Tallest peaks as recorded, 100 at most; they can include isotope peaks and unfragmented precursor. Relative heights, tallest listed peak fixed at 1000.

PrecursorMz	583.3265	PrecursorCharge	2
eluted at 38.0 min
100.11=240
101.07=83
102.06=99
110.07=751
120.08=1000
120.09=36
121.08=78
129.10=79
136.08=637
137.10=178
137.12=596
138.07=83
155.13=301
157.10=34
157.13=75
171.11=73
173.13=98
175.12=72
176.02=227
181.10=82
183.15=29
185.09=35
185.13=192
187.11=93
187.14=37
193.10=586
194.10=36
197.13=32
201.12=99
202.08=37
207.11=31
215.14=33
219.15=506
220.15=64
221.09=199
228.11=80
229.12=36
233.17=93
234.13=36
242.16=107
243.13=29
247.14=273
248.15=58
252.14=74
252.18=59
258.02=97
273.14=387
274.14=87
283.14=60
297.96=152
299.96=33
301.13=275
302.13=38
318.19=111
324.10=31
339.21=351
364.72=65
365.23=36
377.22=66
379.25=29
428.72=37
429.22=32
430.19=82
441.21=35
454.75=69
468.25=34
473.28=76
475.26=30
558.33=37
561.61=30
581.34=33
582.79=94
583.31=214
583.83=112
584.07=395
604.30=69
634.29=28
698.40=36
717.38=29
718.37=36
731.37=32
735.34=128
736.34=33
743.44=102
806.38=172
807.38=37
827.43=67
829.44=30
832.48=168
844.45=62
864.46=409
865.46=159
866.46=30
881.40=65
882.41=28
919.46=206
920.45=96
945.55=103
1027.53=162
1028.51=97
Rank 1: GYLDK[Label:13C(6)15N(2)]LEPSK[Label:13C(6)15N(2)] (0.99)
Chemical formula: C40[13C]12H84N8[15N]4O17
Calculated monoisotopic mass: 1164.6361 Da
Precursor error: +2.0 ppm
Bond coverage: 7 of 9
Order taken from the database: G1-Y2, D4-K5
Matched peaks: 102.06 (imm. E), 136.08 (imm. Y), 137.12 (y1-H2O), 155.13 (y1), 193.10 (a2), 194.10 (a2 M+1), 221.09 (b2), 242.16 (y2), 339.21 (y3), 365.23 (int. LDK[Label:13C(6)15N(2)]), 379.25 (int. K[Label:13C(6)15N(2)]LE), 468.25 (y4), 473.28 (y8²⁺), 581.34 (y5), 698.40 (b6), 827.43 (b7), 832.48 (y7), 945.55 (y8)

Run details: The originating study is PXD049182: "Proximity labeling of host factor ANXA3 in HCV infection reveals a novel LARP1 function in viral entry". Recorded for this sample: organism: Homo sapiens; hepatitis C virus; strain: Huh7.5; material: cell lysate streptavidin pull-down; extract: biotinylated proteins, streptavidin enrichment, in-gel trypsin digest. Proteolytic enzyme: trypsin. Acquisition: HCD on Q Exactive.